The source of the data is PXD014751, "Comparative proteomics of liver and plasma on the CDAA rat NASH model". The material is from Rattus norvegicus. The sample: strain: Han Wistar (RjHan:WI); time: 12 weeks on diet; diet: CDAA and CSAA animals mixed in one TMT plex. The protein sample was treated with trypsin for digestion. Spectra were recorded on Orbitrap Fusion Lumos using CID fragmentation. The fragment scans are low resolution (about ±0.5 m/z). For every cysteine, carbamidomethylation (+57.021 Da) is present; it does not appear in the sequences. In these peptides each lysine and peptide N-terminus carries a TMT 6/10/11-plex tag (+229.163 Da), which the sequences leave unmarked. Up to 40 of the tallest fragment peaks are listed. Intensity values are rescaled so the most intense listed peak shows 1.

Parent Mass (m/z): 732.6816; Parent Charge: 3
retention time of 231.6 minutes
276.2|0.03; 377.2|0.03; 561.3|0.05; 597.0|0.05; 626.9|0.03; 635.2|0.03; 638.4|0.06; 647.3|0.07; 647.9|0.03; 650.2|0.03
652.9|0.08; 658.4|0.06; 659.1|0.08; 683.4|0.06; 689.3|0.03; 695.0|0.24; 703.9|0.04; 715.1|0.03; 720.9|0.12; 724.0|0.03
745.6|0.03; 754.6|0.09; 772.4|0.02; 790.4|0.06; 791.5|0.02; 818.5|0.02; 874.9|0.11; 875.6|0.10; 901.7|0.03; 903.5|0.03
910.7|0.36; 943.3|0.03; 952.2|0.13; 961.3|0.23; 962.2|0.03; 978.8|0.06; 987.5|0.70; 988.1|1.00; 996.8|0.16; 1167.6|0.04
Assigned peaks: y2 +AW = 276.2; y5 +LAT = 561.3; y6 +Q = 689.3; y7 +T = 790.4; y8 +L = 903.5; b8^2 = 597.0; b9^2 +T = 647.3; b10^2 +L = 703.9; b11^2 +T = 754.6; b12^2 +Q = 818.5; b13^2 +L = 874.9; b14^2 +A = 910.7; b15^2 +T = 961.3; b16^2 +A = 996.8; y7-18 = 772.4; b9-18^2 = 638.4; b10-18^2 = 695.0; b15-18^2 = 952.2; b16-18^2 or y9-17 = 987.5; y7 isotope = 791.5
Plausible peptides:
* M[Oxidation]QEQDEDATLTQLATAW: strong, 90%
Calculated mass: 2195.0255 Da | Intensity explained: 57% | Bonds covered: 9 of 16 | Observed mass: 2195.023 Da